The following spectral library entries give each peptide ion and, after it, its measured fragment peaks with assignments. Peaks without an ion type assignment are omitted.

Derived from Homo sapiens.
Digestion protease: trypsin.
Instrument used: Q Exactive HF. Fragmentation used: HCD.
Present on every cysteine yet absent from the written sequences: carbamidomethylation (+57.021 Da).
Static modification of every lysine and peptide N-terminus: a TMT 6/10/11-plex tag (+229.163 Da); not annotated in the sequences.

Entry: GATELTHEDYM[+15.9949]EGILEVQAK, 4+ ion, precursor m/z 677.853
[939.506, 11.3] = b7|[840.374, 46.8] = b13 2+|[803.489, 12.6] = y5|[802.451, 40.5] = b6
[784.440, 11.3] = b6-H2O|[747.342, 30.8] = b11 2+|[701.403, 17.3] = b5|[674.440, 23.9] = y4
[673.825, 44.9] = b10 2+|[592.293, 89.7] = b9 2+|[588.321, 25.0] = b4|[575.372, 54.4] = y3
[558.345, 24.3] = y3-NH3|[534.780, 24.6] = b8 2+|[470.259, 15.2] = b7 2+|[447.313, 87.5] = y2
[376.276, 98.1] = y1|[243.134, 17.9] = int. EL|[230.170, 100.0] = intact tag|[136.076, 43.6] = imm. Y
[110.072, 84.3] = imm. H
Chance of being right: 0.99

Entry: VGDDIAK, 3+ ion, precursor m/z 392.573
[729.398, 1.8] = b5|[701.403, 1.7] = a5|[616.314, 100.0] = b4|[598.303, 1.7] = b4-H2O
[501.287, 40.4] = b3|[473.291, 1.1] = a3|[447.313, 76.6] = y2|[429.302, 3.3] = y2-H2O
[386.260, 8.6] = b2|[376.276, 83.3] = y1|[359.249, 2.9] = y1-NH3|[329.238, 12.8] = b1
[301.244, 9.7] = a1|[230.170, 56.8] = intact tag
Chance of being right: 0.99

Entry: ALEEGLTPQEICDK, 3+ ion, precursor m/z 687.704
[1118.573, 5.9] = y7|[943.531, 16.4] = b7|[925.520, 9.8] = b7-H2O|[915.536, 6.4] = a7
[893.460, 14.2] = y5|[842.482, 29.6] = b6|[814.487, 22.1] = a6|[764.418, 18.8] = y4
[729.398, 73.9] = b5|[672.377, 26.0] = b4|[651.334, 47.9] = y3|[644.381, 10.7] = a4
[543.334, 26.4] = b3|[515.340, 5.5] = a3|[491.303, 20.1] = y2|[414.291, 14.8] = b2
[376.276, 64.9] = y1|[355.161, 24.1] = int. PQE|[301.207, 17.9] = b1|[273.212, 7.4] = a1
[230.170, 100.0] = intact tag|[133.043, 7.1] = imm. C(cam)
Chance of being right: 0.99

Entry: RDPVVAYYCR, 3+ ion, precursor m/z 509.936
[1027.503, 21.2] = y8|[867.526, 8.1] = b6|[831.381, 20.6] = y6|[732.313, 36.0] = y5
[680.392, 13.2] = b4-NH3|[661.276, 18.3] = y4|[581.325, 14.2] = b3-NH3|[498.213, 15.9] = y3
[484.272, 47.4] = b2-NH3|[481.186, 13.2] = y3-NH3|[434.266, 16.3] = b6 2+|[367.236, 100.0] = int. PVVA
[349.214, 8.6] = b4 2+|[318.123, 21.1] = y2-NH3|[312.155, 12.4] = int. DPV|[296.197, 8.5] = int. PVV
[251.153, 64.3] = b2 2+|[230.170, 37.4] = intact tag|[193.639, 46.3] = b1 2+|[175.119, 36.1] = y1
[158.092, 15.8] = y1-NH3|[136.076, 84.3] = imm. Y|[133.043, 62.7] = imm. C(cam)|[112.087, 11.1] = imm. R-NH3
Chance of being right: 0.99